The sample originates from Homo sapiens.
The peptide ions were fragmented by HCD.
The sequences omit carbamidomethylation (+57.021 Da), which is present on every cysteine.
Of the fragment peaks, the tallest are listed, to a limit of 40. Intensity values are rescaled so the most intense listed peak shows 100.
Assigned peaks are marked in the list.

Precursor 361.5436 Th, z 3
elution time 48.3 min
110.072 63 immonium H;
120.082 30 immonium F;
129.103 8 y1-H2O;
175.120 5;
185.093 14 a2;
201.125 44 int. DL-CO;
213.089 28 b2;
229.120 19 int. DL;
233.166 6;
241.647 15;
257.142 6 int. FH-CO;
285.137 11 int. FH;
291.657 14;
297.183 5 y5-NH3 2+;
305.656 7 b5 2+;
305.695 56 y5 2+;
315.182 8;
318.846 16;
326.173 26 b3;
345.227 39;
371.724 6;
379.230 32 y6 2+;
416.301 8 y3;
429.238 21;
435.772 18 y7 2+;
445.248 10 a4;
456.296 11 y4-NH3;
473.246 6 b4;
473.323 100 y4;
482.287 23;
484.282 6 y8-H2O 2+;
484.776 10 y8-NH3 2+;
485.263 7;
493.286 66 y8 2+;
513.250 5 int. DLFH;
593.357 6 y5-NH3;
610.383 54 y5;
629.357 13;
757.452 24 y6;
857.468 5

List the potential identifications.
PDLFHGLRK (confident)

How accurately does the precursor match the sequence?
That is an error of +5.3 ppm, since the calculated m/z is 361.5417.

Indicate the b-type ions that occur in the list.
b2, b3, b4 and b5.

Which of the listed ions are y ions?
y3, y4, y5, y6, y7 and y8.

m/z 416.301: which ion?
mz=416.301; ion=y3; description=the last 3 residues (LRK), charge 1+